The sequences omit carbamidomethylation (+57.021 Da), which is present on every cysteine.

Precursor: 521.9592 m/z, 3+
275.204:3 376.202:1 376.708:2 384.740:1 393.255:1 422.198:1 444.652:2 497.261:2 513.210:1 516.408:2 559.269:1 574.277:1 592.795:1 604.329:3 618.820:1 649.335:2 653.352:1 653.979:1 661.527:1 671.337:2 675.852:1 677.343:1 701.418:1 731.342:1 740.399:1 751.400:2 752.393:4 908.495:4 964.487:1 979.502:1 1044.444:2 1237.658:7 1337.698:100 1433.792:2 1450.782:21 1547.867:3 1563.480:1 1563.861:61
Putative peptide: IITEK(+72.02)GVFDVDKK
Match probability: 0.55
Peak assignments:
y2 275.204
y5 604.329
y6 751.400
y6++ 376.202
y10++ 618.820
y11 1337.698
y12 1450.782
parent 1563.861

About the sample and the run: Species sampled: Mus musculus. Sample details: material: kidney. Digestion of the proteins employed trypsin. Spectra from timsTOF Pro. Where isotope peaks gave a fragment's charge, it was converted to its singly charged m/z.